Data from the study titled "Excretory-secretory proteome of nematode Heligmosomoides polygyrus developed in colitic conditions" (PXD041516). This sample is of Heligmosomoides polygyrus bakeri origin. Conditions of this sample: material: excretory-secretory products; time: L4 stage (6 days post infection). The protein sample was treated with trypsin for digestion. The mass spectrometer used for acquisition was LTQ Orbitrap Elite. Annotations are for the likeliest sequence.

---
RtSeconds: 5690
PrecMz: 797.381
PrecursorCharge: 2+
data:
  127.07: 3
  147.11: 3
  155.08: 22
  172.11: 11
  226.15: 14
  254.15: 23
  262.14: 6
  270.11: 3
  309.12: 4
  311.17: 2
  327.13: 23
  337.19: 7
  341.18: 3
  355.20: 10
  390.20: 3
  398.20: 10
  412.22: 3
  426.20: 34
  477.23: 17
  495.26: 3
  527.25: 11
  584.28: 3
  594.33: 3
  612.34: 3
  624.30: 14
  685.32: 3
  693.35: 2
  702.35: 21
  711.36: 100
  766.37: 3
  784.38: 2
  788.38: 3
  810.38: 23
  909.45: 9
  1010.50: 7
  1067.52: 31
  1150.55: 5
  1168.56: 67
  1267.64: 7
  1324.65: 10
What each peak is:
711.36	y13²⁺
1168.56	y10
426.20	b5
1067.52	y9
254.15	int(PGV)
810.38	y6
155.08	int(PG)
702.35	y13-H2O²⁺
477.23	y4
624.30	y5
527.25	b6
398.20	a5
1324.65	y12
355.20	int(PGVT)
909.45	y7
1010.50	y8
1267.64	y11
262.14	y2
1150.55	y10-H2O
309.12	b4-H2O
270.11	b3
390.20	y3
788.38	precursor-H2O²⁺
147.11	y1
685.32	b8
766.37	b9-H2O
412.22	int(PGVTG)
784.38	b9
Top hit: GDPGVTGTVWFSQDK
Assignment confidence: 99%
PTMs: none | Chemical formula: C71H104N18O24 | Monoisotopic mass: 1592.7471 Da | Explained intensity: 85% | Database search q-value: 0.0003 | Precursor neutral mass: 1592.747 Da | Residues whose order the peaks leave open: G1-D2